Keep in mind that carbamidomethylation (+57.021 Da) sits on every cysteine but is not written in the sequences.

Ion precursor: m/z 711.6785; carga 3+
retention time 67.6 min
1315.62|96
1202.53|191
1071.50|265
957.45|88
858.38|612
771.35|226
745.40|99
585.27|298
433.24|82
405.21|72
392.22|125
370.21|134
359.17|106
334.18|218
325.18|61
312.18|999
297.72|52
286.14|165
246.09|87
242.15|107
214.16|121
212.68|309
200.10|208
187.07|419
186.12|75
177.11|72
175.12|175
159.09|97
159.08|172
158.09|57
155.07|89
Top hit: GEVYK[+42.0106]AQIMNVSWSADHR
Confidence: 99%
Monoisotopic mass: 2132.0109 Da; Precursor mass error: +1.3 ppm; Explained intensity: 85%; Cleavages seen: 11 of 17; Taxon: Homo sapiens; Measured neutral mass: 2132.014 Da
Fragment assignments: {"y(1)-17": 158.09, "a(2)": 159.08, "imm W": 159.09, "y(1)": 175.12, "b(2)": 187.07, "int(AQ)": 200.10, "int(K[+42.0106]A-28)": 214.16, "int(K[+42.0106]A)": 242.15, "int(MN)": 246.09, "b(3)": 286.14, "y(2)": 312.18, "int(YK[+42.0106])": 334.18, "int(IMN)": 359.17, "int(K[+42.0106]AQ)": 370.21, "int(YK[+42.0106]A)": 405.21, "int(VYK[+42.0106])": 433.24, "y(5)": 585.27, "y(6)": 771.35, "y(7)": 858.38, "y(8)": 957.45, "y(9)": 1071.50, "y(10)": 1202.53, "y(11)": 1315.62}

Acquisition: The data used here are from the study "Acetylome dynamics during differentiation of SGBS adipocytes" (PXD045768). This sample is of Homo sapiens origin. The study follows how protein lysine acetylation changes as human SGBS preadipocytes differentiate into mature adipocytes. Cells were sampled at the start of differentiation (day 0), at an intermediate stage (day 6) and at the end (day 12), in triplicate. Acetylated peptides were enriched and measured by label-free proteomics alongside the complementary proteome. Conditions of this sample: strain: SGBS; material: differentiating adipocytes (cells); treatment: adipogenic differentiation; extract: acetyl-lysine immunoaffinity enriched peptides. Cleaved with trypsin. Instrument = Q Exactive HF.